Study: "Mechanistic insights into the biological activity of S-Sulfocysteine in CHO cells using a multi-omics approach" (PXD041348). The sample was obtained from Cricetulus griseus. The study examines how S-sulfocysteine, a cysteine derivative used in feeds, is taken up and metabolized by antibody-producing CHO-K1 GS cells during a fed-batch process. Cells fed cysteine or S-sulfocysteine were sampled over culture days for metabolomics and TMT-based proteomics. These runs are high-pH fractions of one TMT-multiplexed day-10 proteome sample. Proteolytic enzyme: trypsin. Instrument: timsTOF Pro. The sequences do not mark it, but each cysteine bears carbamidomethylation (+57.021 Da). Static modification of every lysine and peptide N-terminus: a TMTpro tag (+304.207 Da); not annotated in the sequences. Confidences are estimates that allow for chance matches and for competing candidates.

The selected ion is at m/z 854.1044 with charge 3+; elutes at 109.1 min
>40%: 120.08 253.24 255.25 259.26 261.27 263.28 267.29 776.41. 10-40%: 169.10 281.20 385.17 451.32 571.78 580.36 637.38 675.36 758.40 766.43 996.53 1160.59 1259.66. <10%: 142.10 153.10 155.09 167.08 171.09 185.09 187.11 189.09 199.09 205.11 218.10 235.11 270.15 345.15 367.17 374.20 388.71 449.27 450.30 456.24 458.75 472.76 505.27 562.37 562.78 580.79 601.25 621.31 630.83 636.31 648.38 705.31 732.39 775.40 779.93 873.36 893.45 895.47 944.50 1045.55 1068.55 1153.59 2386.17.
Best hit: GSPETPATDVFSATEEGEK [secure]
Formula: C98[13C]14H176N22[15N]4O41
Calculated monoisotopic mass: 2559.2837 Da
Precursor error: +3.0 ppm
Explained intensity: 37%
Backbone bonds with an ion: 13 of 18
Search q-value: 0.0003
From protein: 26S proteasome non-ATPase regulatory subunit 12 (Psmd12, G3HCS4)
Location: 331-349
Marked peaks: 120.08 Imm-F, 270.15 internal TPA, 385.17 internal PATD, 449.27 b2, 451.32 y1, 580.36 y2, 637.38 y3, 675.36 b4, 758.40 b5-H2O, 766.43 y4, 776.41 b5, 895.47 y5, 944.50 b7, 996.53 y6, 1045.55 b8, 1160.59 b9, 1259.66 b10